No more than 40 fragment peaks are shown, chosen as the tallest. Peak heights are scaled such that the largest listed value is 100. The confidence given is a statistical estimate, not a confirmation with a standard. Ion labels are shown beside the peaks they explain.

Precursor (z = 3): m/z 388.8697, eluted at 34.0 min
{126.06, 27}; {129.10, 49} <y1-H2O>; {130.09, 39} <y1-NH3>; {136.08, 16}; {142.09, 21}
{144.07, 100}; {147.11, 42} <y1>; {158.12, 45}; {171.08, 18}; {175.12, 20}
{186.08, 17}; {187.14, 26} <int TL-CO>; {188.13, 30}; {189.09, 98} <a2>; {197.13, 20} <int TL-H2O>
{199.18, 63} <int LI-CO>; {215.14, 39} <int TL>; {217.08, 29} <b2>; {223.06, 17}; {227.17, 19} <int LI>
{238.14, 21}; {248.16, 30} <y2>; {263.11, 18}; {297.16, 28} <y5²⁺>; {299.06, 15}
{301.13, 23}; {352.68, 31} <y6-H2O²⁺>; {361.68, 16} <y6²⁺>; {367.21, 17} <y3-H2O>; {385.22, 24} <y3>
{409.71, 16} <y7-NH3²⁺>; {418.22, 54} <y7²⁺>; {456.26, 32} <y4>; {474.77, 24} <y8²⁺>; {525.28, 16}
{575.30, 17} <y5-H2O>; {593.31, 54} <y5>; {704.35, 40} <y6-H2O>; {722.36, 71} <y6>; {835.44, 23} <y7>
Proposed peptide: DTLIEHAHTK, near certain
Modifications: none | Chemical formula: C50H81N15O17 | Intensity explained: 69% | Source protein: Insulin-degrading enzyme (IDE, P14735) | Order taken from the database: D1-T2

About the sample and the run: Organism of origin: Homo sapiens. Sample details: run type: fraction series; strain: HEK293; material: cells; dose: 250 µg peptide; fraction: 05. Acquired with HCD fragmentation.